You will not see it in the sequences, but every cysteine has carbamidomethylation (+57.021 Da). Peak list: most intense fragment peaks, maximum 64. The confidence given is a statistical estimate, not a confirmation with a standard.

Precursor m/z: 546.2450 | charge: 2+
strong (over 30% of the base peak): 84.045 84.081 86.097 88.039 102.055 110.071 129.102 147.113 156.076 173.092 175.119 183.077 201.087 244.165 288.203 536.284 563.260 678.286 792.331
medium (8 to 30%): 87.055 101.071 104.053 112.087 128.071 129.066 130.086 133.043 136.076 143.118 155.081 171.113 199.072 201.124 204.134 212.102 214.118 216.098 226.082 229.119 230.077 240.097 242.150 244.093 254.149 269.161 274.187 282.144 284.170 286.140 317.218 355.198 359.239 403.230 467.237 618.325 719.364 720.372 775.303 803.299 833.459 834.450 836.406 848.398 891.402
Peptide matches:
1) EAVNDCDIR: secure
Modified residues: only the fixed ones
Chemical formula: C42H70N14O18S
Mass error: +3.8 ppm
Explained intensity: 53%
From protein: Disintegrin and metalloproteinase domain-containing protein 22 (Adam22, Q9R1V6)
Position in protein: 503-511
Species: Mus musculus
Order taken from the database: E1-A2
Identified fragments: imm. E-H2O = 84.045 | imm. L/I = 86.097 | imm. N = 87.055 | imm. D = 88.039 | a1 = 102.055 | imm. R-NH3 = 112.087 | imm. C(cam) = 133.043 | int AV-CO = 143.118 | int AV = 171.113 | a2 = 173.092 | y1 = 175.119 | b2-H2O = 183.077 | b2 = 201.087 | int DI-CO = 201.124 | int VN = 214.118 | int DI = 229.119 | int ND = 230.077 | b3-H2O = 282.144 | y2 = 288.203 | y3 = 403.230 | y4 = 563.260 | y5 = 678.286 | y6-NH3 = 775.303 | y6 = 792.331 | y7 = 891.402

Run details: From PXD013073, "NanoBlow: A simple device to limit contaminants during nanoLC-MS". The sample was sourced from Mus musculus. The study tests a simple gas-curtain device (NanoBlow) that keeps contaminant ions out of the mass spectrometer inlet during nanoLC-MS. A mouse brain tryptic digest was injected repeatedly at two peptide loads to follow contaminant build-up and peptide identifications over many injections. Recorded for this sample: material: brain tryptic digest; dose: 100 ng peptide injected. Digestion of the proteins employed trypsin. Instrument: Q Exactive; fragmentation: HCD.